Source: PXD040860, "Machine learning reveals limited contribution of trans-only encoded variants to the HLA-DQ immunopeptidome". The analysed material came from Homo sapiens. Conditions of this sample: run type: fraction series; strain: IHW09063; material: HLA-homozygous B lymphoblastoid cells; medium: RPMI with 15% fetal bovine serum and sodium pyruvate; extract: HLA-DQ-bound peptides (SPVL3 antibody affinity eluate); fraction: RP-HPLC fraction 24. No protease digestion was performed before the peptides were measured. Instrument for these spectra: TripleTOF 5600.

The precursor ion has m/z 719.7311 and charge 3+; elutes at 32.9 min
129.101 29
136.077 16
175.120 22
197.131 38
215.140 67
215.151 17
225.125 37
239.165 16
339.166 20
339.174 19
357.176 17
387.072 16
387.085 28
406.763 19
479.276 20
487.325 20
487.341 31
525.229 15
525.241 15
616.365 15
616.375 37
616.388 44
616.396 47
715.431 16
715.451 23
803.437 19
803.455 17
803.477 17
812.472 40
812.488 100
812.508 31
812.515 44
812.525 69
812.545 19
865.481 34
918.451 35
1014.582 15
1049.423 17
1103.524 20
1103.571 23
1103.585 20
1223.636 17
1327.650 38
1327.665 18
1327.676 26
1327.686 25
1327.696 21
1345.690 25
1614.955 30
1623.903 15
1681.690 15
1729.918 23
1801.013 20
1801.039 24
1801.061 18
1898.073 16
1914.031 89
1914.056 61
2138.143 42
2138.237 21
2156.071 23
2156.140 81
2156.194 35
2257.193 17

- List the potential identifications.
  {"ELNADLFRGTLDPVEKALR": "99%"}

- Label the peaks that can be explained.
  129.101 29 none
136.077 16 none
175.120 22 y1
197.131 38 none
215.140 67 a2
215.151 17 none
225.125 37 b2-18
239.165 16 none
339.166 20 b3-18
339.174 19 none
357.176 17 b3
387.072 16 none
387.085 28 none
406.763 19 y7(2+)
479.276 20 none
487.325 20 none
487.341 31 y4
525.229 15 b5-18
525.241 15 none
616.365 15 none
616.375 37 y5
616.388 44 none
616.396 47 none
715.431 16 none
715.451 23 y6
803.437 19 none
803.455 17 none
803.477 17 none
812.472 40 none
812.488 100 none
812.508 31 y7
812.515 44 none
812.525 69 none
812.545 19 none
865.481 34 y15(2+)
918.451 35 none
1014.582 15 y18(2+)
1049.423 17 none
1103.524 20 none
1103.571 23 none
1103.585 20 none
1223.636 17 none
1327.650 38 none
1327.665 18 b12-18
1327.676 26 none
1327.686 25 none
1327.696 21 none
1345.690 25 b12
1614.955 30 y14
1623.903 15 none
1681.690 15 none
1729.918 23 none
1801.013 20 y16
1801.039 24 none
1801.061 18 none
1898.073 16 y17-17
1914.031 89 none
1914.056 61 none
2138.143 42 none
2138.237 21 none
2156.071 23 none
2156.140 81 none
2156.194 35 none
2257.193 17 none

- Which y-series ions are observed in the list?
  y1, y4, y5, y6, y7, y14, y15, y16 and y18.

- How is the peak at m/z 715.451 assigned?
  m/z 715.451 = y6; the last 6 residues (VEKALR), charge 1+.

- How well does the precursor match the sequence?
  Theoretical m/z 719.7269; mass error +5.8 ppm.